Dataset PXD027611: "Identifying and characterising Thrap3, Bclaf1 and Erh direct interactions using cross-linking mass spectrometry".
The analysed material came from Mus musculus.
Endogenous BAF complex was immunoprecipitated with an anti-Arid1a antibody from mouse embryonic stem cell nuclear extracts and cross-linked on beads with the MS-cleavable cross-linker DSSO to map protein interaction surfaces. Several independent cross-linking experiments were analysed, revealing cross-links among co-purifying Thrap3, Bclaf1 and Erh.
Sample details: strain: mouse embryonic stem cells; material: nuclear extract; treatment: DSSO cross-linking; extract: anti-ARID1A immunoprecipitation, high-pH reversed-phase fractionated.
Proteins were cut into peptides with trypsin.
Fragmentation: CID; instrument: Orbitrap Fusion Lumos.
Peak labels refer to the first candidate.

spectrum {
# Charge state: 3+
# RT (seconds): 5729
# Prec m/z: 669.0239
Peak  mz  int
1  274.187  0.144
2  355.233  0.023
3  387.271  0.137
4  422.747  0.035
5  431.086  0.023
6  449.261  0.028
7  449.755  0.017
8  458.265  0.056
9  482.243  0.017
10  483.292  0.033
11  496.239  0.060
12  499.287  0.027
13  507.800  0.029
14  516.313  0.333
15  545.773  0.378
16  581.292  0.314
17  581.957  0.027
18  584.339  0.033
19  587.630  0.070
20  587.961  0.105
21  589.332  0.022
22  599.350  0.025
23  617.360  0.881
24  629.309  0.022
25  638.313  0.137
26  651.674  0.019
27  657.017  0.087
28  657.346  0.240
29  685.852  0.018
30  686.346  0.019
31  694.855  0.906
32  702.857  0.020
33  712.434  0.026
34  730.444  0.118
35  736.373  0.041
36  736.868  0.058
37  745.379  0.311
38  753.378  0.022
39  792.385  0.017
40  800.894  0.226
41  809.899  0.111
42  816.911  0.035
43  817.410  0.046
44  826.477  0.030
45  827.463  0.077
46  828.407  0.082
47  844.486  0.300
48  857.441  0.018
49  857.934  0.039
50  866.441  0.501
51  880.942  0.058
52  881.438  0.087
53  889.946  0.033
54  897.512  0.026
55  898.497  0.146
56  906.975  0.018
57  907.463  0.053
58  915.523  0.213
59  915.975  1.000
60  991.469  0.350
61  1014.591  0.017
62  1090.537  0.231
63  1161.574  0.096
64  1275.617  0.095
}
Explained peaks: y2 at 274.187, b3 at 355.233, y3 at 387.271, y7++ at 422.747, y8-H2O++ at 449.261, y8-NH3++ at 449.755, y8++ at 458.265, b4 at 483.292, y4-NH3 at 499.287, y9++ at 507.800, y4 at 516.313, b5 at 584.339, y10++ at 589.332, y5-H2O at 599.350, y5 at 617.360, y12-NH3++ at 702.857, y6-H2O at 712.434, y6 at 730.444, y13-NH3++ at 753.378, y14-H2O++ at 816.911, y14-NH3++ at 817.410, y7-H2O at 826.477, y7-NH3 at 827.463, b7 at 828.407, y7 at 844.486, y15-H2O++ at 880.942, y15-NH3++ at 881.438, y15++ at 889.946, y8-H2O at 897.512, y8-NH3 at 898.497, y8 at 915.523, b8 at 991.469, y9 at 1014.591, b9 at 1090.537, b10 at 1161.574, b11 at 1275.617
Peptide call: LLQQTDEYVANLTELVR, 0.99
Monoisotopic mass: 2004.0528 Da
Backbone bonds with an ion: 13 of 16
Neutral mass: 2004.050 Da